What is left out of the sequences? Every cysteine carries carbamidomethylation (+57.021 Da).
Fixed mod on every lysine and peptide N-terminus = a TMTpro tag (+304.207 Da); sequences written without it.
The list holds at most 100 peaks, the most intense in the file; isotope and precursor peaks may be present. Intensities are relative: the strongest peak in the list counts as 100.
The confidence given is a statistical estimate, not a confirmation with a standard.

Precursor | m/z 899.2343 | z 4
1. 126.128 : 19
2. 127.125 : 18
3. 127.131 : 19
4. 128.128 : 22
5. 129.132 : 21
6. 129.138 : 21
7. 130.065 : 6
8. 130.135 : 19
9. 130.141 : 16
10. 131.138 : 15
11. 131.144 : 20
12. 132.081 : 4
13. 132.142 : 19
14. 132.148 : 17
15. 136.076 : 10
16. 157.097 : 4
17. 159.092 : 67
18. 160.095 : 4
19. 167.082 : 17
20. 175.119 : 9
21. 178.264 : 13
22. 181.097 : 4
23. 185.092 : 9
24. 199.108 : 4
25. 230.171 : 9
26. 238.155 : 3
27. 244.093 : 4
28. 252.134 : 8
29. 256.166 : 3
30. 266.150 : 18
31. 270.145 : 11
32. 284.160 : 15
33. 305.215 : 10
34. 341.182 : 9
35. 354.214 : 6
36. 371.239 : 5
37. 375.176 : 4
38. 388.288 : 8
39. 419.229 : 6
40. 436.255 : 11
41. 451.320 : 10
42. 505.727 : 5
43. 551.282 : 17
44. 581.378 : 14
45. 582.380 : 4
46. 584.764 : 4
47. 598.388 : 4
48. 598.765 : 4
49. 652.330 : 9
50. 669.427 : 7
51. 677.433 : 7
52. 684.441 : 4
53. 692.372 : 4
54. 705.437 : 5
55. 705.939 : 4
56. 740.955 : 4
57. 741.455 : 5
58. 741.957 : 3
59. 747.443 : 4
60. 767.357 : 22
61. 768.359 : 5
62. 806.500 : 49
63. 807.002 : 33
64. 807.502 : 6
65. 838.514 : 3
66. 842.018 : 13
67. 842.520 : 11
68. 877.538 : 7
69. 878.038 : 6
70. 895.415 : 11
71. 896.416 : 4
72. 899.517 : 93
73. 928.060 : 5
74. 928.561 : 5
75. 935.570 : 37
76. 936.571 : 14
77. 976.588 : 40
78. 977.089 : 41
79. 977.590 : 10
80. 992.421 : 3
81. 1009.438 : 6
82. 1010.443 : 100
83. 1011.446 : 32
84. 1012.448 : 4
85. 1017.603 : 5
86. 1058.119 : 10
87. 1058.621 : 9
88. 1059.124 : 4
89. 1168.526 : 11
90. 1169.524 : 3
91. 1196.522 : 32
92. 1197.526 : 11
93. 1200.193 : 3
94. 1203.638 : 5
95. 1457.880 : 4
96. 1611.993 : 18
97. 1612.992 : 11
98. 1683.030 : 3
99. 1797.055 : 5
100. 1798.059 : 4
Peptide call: MDTDQDWPSVYPTAAPFKPSAVPLPVR, 99%
Mods: only the fixed ones | Molecular formula: C153[13C]14H255N35[15N]4O46S | Monoisotopic mass: 3592.8885 Da | Precursor mass error: +5.4 ppm | Bond coverage: 19 of 26 | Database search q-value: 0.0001 | Neutral mass: 3592.908 Da | Order taken from the database: P8-V10, P16-F17, S20-V22, P23-L24, P25-V26
Interpreted peaks:
| m/z | ion |
|---|---|
| 126.128 | reporter |
| 127.125 | reporter |
| 127.131 | reporter |
| 128.128 | reporter |
| 129.132 | reporter |
| 129.138 | reporter |
| 130.135 | reporter |
| 130.141 | reporter |
| 131.138 | reporter |
| 131.144 | reporter |
| 132.142 | reporter |
| 132.148 | reporter |
| 136.076 | Imm-Y |
| 157.097 | int. PS-CO |
| 159.092 | Imm-W |
| 160.095 | Imm-W iso1 |
| 167.082 | int. PS-H2O |
| 175.119 | y1 |
| 181.097 | int. PT-H2O |
| 185.092 | int. PS |
| 199.108 | int. PT |
| 244.093 | int. DQ |
| 252.134 | int. PTA-H2O |
| 266.150 | int. PSV-H2O |
| 270.145 | int. PTA |
| 284.160 | int. PSV |
| 305.215 | intact tag |
| 341.182 | int. PTAA |
| 354.214 | y3-NH3 |
| 371.239 | y3 |
| 436.255 | b1 |
| 551.282 | b2 |
| 581.378 | y5 |
| 582.380 | y5 iso1 |
| 652.330 | b3 |
| 677.433 | int. PFK |
| 684.441 | y10(2+) |
| 767.357 | b4 |
| 768.359 | b4 iso1 |
| 806.500 | y12(2+) |
| 807.002 | y12(2+) iso1 |
| 807.502 | y12(2+) iso2 |
| 838.514 | y8 |
| 842.018 | y13(2+) |
| 842.520 | y13(2+) iso1 |
| 877.538 | y14(2+) |
| 878.038 | y14(2+) iso1 |
| 895.415 | b5 |
| 896.416 | b5 iso1 |
| 928.060 | y15(2+) |
| 928.561 | y15(2+) iso1 |
| 935.570 | y9 |
| 936.571 | y9 iso1 |
| 976.588 | y16(2+) |
| 977.089 | y16(2+) iso1 |
| 977.590 | y16(2+) iso2 |
| 1010.443 | b6 |
| 1011.446 | b6 iso1 |
| 1012.448 | b6 iso2 |
| 1058.119 | y17(2+) |
| 1058.621 | y17(2+) iso1 |
| 1059.124 | y17(2+) iso2 |
| 1168.526 | a7 |
| 1169.524 | a7 iso1 |
| 1196.522 | b7 |
| 1197.526 | b7 iso1 |
| 1611.993 | y12 |
| 1612.992 | y12 iso1 |
| 1683.030 | y13 |

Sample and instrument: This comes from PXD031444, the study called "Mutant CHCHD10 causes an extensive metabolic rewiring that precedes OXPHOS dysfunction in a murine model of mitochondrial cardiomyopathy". The sample is from Mus musculus. The study asks how mutant CHCHD10 drives metabolic rewiring and the mitochondrial integrated stress response in the heart before bioenergetic failure. Heart tissue from CHCHD10 knock-in mutant mice and wild-type controls was profiled by proteomics. Experimental condition: material: heart. The proteins underwent trypsin digestion. Fragment spectra were generated by HCD and measured on Orbitrap Fusion Lumos.